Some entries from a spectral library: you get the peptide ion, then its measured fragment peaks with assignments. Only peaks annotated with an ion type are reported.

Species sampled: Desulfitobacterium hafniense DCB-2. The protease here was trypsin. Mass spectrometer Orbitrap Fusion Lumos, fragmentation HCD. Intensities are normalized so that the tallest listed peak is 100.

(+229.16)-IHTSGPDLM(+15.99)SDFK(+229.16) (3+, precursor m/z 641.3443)
110.072  85% (imm. H), 120.081  6% (imm. F), 230.171  75% (whole tag), 270.109  11% (int. GPD)
325.697  7% (b4-H2O 2+), 343.256  16% (b1), 354.207  7% (b5-H2O 2+), 376.277  100% (y1)
460.247  12% (b7-H2O 2+), 469.252  43% (b7 2+), 480.315  12% (b2), 523.346  32% (y2)
581.362  6% (b3), 638.372  14% (y3), 668.397  11% (b4), 725.409  36% (b5)
808.444  9% (y5-CH4SO), 872.439  5% (y5), 937.495  18% (b7)
Confidence in the match: 0.99